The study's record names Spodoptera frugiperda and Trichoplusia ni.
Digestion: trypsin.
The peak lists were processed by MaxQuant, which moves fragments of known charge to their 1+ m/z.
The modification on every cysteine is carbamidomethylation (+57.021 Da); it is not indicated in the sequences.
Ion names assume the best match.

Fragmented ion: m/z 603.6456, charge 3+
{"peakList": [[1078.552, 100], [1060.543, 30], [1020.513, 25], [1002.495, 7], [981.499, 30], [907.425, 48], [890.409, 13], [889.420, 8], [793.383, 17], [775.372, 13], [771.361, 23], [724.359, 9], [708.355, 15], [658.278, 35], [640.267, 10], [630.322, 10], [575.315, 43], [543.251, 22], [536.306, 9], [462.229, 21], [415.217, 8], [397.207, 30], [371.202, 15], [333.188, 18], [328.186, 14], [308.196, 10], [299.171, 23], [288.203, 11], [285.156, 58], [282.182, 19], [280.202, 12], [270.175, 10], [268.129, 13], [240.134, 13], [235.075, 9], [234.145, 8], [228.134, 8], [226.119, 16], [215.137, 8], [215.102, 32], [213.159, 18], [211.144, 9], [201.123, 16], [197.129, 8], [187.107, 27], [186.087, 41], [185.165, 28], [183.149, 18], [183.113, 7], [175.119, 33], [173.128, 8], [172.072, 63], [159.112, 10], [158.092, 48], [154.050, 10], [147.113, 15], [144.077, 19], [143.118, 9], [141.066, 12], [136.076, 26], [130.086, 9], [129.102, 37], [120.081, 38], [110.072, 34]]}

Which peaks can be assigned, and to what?
110.072 imm H, 129.102 y(1)-H2O, 130.086 y(1)-NH3, 144.077 a(2), 147.113 y(1), 172.072 b(2), 234.145 y(2), 268.129 b(3)-NH3, 285.156 b(3), 308.196 internal PPI, 371.202 y(3), 536.306 internal PPIIN[Deamidated], 543.251 y(5), 640.267 y(6)-H2O, 658.278 y(6), 771.361 y(7), 981.499 y(9), 1060.543 y(10)-H2O, 1078.552 y(10)

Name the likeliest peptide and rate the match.
NGIVLSM[Oxidation]PPIIN[Deamidated]GDHSK
Match probability: 0.99

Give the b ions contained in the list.
b2 and b3.

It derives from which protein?
Phenylalanine--tRNA ligase beta subunit (SFRICE_016625, A0A2H1X2X4, Spodoptera frugiperda), residues 226 to 242 (other genes whose proteins hold it: 1).

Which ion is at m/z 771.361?
You are looking at y(7) at m/z 771.361, which corresponds to the last 7 residues (INGDHSK), charge 1+.